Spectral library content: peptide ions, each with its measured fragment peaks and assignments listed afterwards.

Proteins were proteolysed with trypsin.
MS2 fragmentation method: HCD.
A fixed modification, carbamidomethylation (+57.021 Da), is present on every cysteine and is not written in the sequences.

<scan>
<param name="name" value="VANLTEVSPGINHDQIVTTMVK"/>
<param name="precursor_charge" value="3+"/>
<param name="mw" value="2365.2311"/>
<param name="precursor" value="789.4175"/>
<peak_list>
<ion mz="143.118" intensity="18" label="a2"/>
<ion mz="147.112" intensity="21" label="y1"/>
<ion mz="171.113" intensity="31" label="b2"/>
<ion mz="183.113" intensity="18" label="int(VT-18)"/>
<ion mz="186.087" intensity="15" label="int(AN)"/>
<ion mz="200.139" intensity="36" label="int(NL-28)"/>
<ion mz="201.123" intensity="11" label="int(VT)"/>
<ion mz="217.082" intensity="6"/>
<ion mz="228.134" intensity="17" label="int(NL)"/>
<ion mz="231.097" intensity="22" label="int(TE)"/>
<ion mz="246.181" intensity="18" label="y2"/>
<ion mz="285.155" intensity="93" label="b3"/>
<ion mz="299.171" intensity="6" label="int(ANL)"/>
<ion mz="311.172" intensity="5"/>
<ion mz="312.156" intensity="6" label="int(TEV-18)"/>
<ion mz="327.204" intensity="5"/>
<ion mz="330.167" intensity="14" label="int(TEV)"/>
<ion mz="365.184" intensity="11"/>
<ion mz="370.245" intensity="15" label="a4"/>
<ion mz="377.221" intensity="14" label="y3"/>
<ion mz="381.176" intensity="5"/>
<ion mz="382.210" intensity="12" label="int(PGIN)"/>
<ion mz="398.241" intensity="11" label="b4"/>
<ion mz="399.188" intensity="11"/>
<ion mz="417.199" intensity="10" label="int(TEVS)"/>
<ion mz="478.270" intensity="5" label="y4"/>
<ion mz="512.270" intensity="13"/>
<ion mz="530.280" intensity="9"/>
<ion mz="571.301" intensity="5"/>
<ion mz="579.316" intensity="19" label="y5"/>
<ion mz="579.798" intensity="5"/>
<ion mz="611.307" intensity="5" label="b6-17"/>
<ion mz="678.382" intensity="5" label="y6"/>
<ion mz="728.379" intensity="17" label="y13^2"/>
<ion mz="763.382" intensity="11"/>
<ion mz="768.403" intensity="12" label="y14-17^2"/>
<ion mz="776.912" intensity="100" label="y14^2"/>
<ion mz="779.903" intensity="5"/>
<ion mz="811.925" intensity="13"/>
<ion mz="812.415" intensity="5"/>
<ion mz="820.427" intensity="53" label="y15^2"/>
<ion mz="869.959" intensity="27" label="y16^2"/>
<ion mz="875.431" intensity="5"/>
<ion mz="925.478" intensity="11" label="y17-18^2"/>
<ion mz="934.480" intensity="14" label="y17^2"/>
<ion mz="934.977" intensity="23" label="y17^2 M+1"/>
<ion mz="974.501" intensity="11"/>
<ion mz="976.490" intensity="6" label="y18-17^2"/>
<ion mz="985.002" intensity="36" label="y18^2"/>
<ion mz="1034.554" intensity="12" label="y9"/>
<ion mz="1042.053" intensity="9"/>
<ion mz="1061.528" intensity="10"/>
<ion mz="1102.546" intensity="9"/>
<ion mz="1103.546" intensity="26"/>
<ion mz="1171.609" intensity="17" label="y10"/>
<ion mz="1285.661" intensity="19" label="y11"/>
<ion mz="1289.632" intensity="10"/>
<ion mz="1349.676" intensity="10"/>
<ion mz="1455.755" intensity="10" label="y13"/>
<ion mz="1456.766" intensity="12" label="y13 M+1"/>
<ion mz="1552.812" intensity="19" label="y14"/>
<ion mz="1553.824" intensity="20" label="y14 M+1"/>
<ion mz="1554.798" intensity="9"/>
<ion mz="1640.846" intensity="9"/>
</peak_list>
</scan>
Estimated probability: 99%

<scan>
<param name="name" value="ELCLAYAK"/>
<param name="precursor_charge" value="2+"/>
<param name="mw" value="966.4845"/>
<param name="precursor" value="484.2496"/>
<peak_list>
<ion mz="141.065" intensity="4"/>
<ion mz="147.113" intensity="48" label="y1"/>
<ion mz="159.092" intensity="27"/>
<ion mz="160.079" intensity="29"/>
<ion mz="175.089" intensity="5"/>
<ion mz="175.119" intensity="20"/>
<ion mz="180.063" intensity="4"/>
<ion mz="185.128" intensity="8" label="int(LA)"/>
<ion mz="191.118" intensity="4"/>
<ion mz="197.128" intensity="72"/>
<ion mz="200.139" intensity="15" label="y2-18"/>
<ion mz="203.085" intensity="3"/>
<ion mz="204.134" intensity="10"/>
<ion mz="205.100" intensity="13"/>
<ion mz="207.112" intensity="13" label="int(AY-28)"/>
<ion mz="215.139" intensity="95" label="a2"/>
<ion mz="215.158" intensity="5"/>
<ion mz="217.097" intensity="12"/>
<ion mz="218.150" intensity="68" label="y2"/>
<ion mz="225.123" intensity="21" label="b2-18"/>
<ion mz="229.100" intensity="5"/>
<ion mz="235.106" intensity="31" label="int(AY)"/>
<ion mz="242.149" intensity="4"/>
<ion mz="243.133" intensity="11" label="b2"/>
<ion mz="246.127" intensity="38" label="int(LC-28)"/>
<ion mz="263.102" intensity="9"/>
<ion mz="274.121" intensity="29" label="int(LC)"/>
<ion mz="294.143" intensity="11"/>
<ion mz="304.161" intensity="4"/>
<ion mz="306.145" intensity="4" label="int(AYA)"/>
<ion mz="326.132" intensity="9"/>
<ion mz="339.198" intensity="3"/>
<ion mz="345.159" intensity="64" label="int(CLA)"/>
<ion mz="348.193" intensity="14" label="int(LAY)"/>
<ion mz="354.127" intensity="4"/>
<ion mz="354.180" intensity="4"/>
<ion mz="357.160" intensity="10"/>
<ion mz="363.186" intensity="5" label="y6^2"/>
<ion mz="381.213" intensity="69" label="y3"/>
<ion mz="385.153" intensity="91" label="b3-18"/>
<ion mz="387.149" intensity="4"/>
<ion mz="407.234" intensity="15"/>
<ion mz="419.228" intensity="4" label="int(LAYA)"/>
<ion mz="432.220" intensity="8"/>
<ion mz="435.237" intensity="4"/>
<ion mz="452.249" intensity="100" label="y4"/>
<ion mz="470.234" intensity="4"/>
<ion mz="498.238" intensity="13" label="b4-18"/>
<ion mz="502.779" intensity="4"/>
<ion mz="508.224" intensity="5" label="int(CLAY)"/>
<ion mz="512.287" intensity="4"/>
<ion mz="518.274" intensity="5"/>
<ion mz="519.252" intensity="28"/>
<ion mz="522.305" intensity="9"/>
<ion mz="565.334" intensity="56" label="y5"/>
<ion mz="609.355" intensity="5"/>
<ion mz="637.329" intensity="11"/>
<ion mz="705.330" intensity="50"/>
<ion mz="708.347" intensity="9"/>
<ion mz="725.363" intensity="81" label="y6"/>
<ion mz="783.473" intensity="20"/>
<ion mz="788.454" intensity="4"/>
<ion mz="820.356" intensity="29"/>
<ion mz="836.429" intensity="11"/>
</peak_list>
</scan>
Estimated probability: 99%

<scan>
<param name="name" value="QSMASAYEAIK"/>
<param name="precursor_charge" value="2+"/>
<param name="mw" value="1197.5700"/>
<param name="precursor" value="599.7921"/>
<peak_list>
<ion mz="147.112" intensity="38" label="y1"/>
<ion mz="159.076" intensity="6" label="int(AS)"/>
<ion mz="170.092" intensity="18"/>
<ion mz="171.076" intensity="24"/>
<ion mz="175.090" intensity="5"/>
<ion mz="180.076" intensity="6"/>
<ion mz="188.102" intensity="16" label="a2"/>
<ion mz="191.083" intensity="4"/>
<ion mz="198.087" intensity="32" label="b2-18"/>
<ion mz="199.071" intensity="10" label="b2-17"/>
<ion mz="201.123" intensity="12"/>
<ion mz="216.098" intensity="22" label="b2"/>
<ion mz="235.107" intensity="4" label="int(AY)"/>
<ion mz="236.103" intensity="4"/>
<ion mz="242.185" intensity="4" label="y2-18"/>
<ion mz="254.112" intensity="4"/>
<ion mz="260.197" intensity="27" label="y2"/>
<ion mz="290.116" intensity="4" label="int(SMA)"/>
<ion mz="293.112" intensity="6" label="int(YE)"/>
<ion mz="302.116" intensity="4"/>
<ion mz="311.118" intensity="5"/>
<ion mz="312.099" intensity="49"/>
<ion mz="322.140" intensity="4" label="int(SAY)"/>
<ion mz="329.128" intensity="13" label="b3-18"/>
<ion mz="330.110" intensity="73" label="b3-17"/>
<ion mz="331.234" intensity="28" label="y3"/>
<ion mz="341.145" intensity="5"/>
<ion mz="347.138" intensity="12" label="b3"/>
<ion mz="364.149" intensity="28" label="int(AYE)"/>
<ion mz="400.164" intensity="11" label="b4-18"/>
<ion mz="401.152" intensity="15" label="b4-17"/>
<ion mz="433.173" intensity="4"/>
<ion mz="435.187" intensity="18" label="int(AYEA)"/>
<ion mz="442.267" intensity="4" label="y4-18"/>
<ion mz="451.180" intensity="11" label="int(SAYE)"/>
<ion mz="460.274" intensity="22" label="y4"/>
<ion mz="470.170" intensity="5"/>
<ion mz="494.229" intensity="4"/>
<ion mz="504.208" intensity="19"/>
<ion mz="522.218" intensity="28"/>
<ion mz="540.224" intensity="4"/>
<ion mz="541.210" intensity="4"/>
<ion mz="558.232" intensity="19" label="b6-18"/>
<ion mz="581.784" intensity="6"/>
<ion mz="582.779" intensity="4"/>
<ion mz="590.784" intensity="51" label="precursor-18^2"/>
<ion mz="591.286" intensity="59" label="precursor-18^2 M+1"/>
<ion mz="593.256" intensity="12"/>
<ion mz="623.335" intensity="37" label="y5"/>
<ion mz="635.333" intensity="5"/>
<ion mz="694.375" intensity="45" label="y6"/>
<ion mz="707.379" intensity="4"/>
<ion mz="721.296" intensity="19" label="b7-18"/>
<ion mz="724.300" intensity="5"/>
<ion mz="781.407" intensity="100" label="y7"/>
<ion mz="834.429" intensity="4" label="y8-18"/>
<ion mz="850.338" intensity="41" label="b8-18"/>
<ion mz="852.446" intensity="62" label="y8"/>
<ion mz="921.373" intensity="38" label="b9-18"/>
<ion mz="923.364" intensity="5"/>
<ion mz="954.523" intensity="4"/>
<ion mz="983.484" intensity="41" label="y9"/>
<ion mz="1035.451" intensity="4" label="b10-17"/>
<ion mz="1070.517" intensity="18" label="y10"/>
</peak_list>
</scan>
Estimated probability: 99%

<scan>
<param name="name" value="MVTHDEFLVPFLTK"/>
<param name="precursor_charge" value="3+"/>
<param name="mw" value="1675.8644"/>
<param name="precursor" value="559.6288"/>
<peak_list>
<ion mz="147.113" intensity="18" label="y1"/>
<ion mz="158.100" intensity="4"/>
<ion mz="173.129" intensity="93"/>
<ion mz="185.165" intensity="15"/>
<ion mz="201.123" intensity="50"/>
<ion mz="203.122" intensity="11" label="a2"/>
<ion mz="207.113" intensity="5"/>
<ion mz="213.159" intensity="4"/>
<ion mz="215.139" intensity="11"/>
<ion mz="217.133" intensity="21"/>
<ion mz="233.165" intensity="42"/>
<ion mz="239.114" intensity="8"/>
<ion mz="243.135" intensity="15"/>
<ion mz="245.128" intensity="37"/>
<ion mz="246.182" intensity="7"/>
<ion mz="248.160" intensity="22" label="y2"/>
<ion mz="253.093" intensity="5"/>
<ion mz="261.159" intensity="17"/>
<ion mz="303.186" intensity="25" label="y5^2"/>
<ion mz="314.171" intensity="12"/>
<ion mz="315.171" intensity="8"/>
<ion mz="354.146" intensity="11"/>
<ion mz="358.212" intensity="21" label="int(PFL)"/>
<ion mz="361.243" intensity="26" label="y3"/>
<ion mz="389.239" intensity="4"/>
<ion mz="416.688" intensity="11"/>
<ion mz="441.254" intensity="9"/>
<ion mz="455.189" intensity="4"/>
<ion mz="459.262" intensity="11" label="int(PFLT)"/>
<ion mz="472.280" intensity="11"/>
<ion mz="483.186" intensity="11" label="int(THDE)"/>
<ion mz="488.314" intensity="7"/>
<ion mz="508.313" intensity="15" label="y4"/>
<ion mz="519.220" intensity="10"/>
<ion mz="519.722" intensity="13"/>
<ion mz="529.206" intensity="5" label="int(HDEF)"/>
<ion mz="554.742" intensity="4"/>
<ion mz="557.305" intensity="8"/>
<ion mz="584.250" intensity="13" label="b5"/>
<ion mz="587.353" intensity="4" label="y5-18"/>
<ion mz="605.366" intensity="100" label="y5"/>
<ion mz="617.353" intensity="10"/>
<ion mz="630.251" intensity="9"/>
<ion mz="671.393" intensity="5"/>
<ion mz="672.433" intensity="8"/>
<ion mz="673.440" intensity="18"/>
<ion mz="674.434" intensity="17"/>
<ion mz="685.298" intensity="4" label="a6"/>
<ion mz="704.432" intensity="17" label="y6"/>
<ion mz="713.288" intensity="25" label="b6"/>
<ion mz="728.386" intensity="4"/>
<ion mz="729.323" intensity="4"/>
<ion mz="745.410" intensity="13"/>
<ion mz="802.479" intensity="13"/>
<ion mz="803.477" intensity="26"/>
<ion mz="832.363" intensity="16" label="a7"/>
<ion mz="842.396" intensity="12"/>
<ion mz="858.493" intensity="32"/>
<ion mz="860.358" intensity="66" label="b7"/>
<ion mz="915.560" intensity="24"/>
<ion mz="916.561" intensity="68"/>
<ion mz="945.456" intensity="8"/>
<ion mz="971.584" intensity="5"/>
<ion mz="973.444" intensity="27" label="b8"/>
</peak_list>
</scan>
Estimated probability: 99%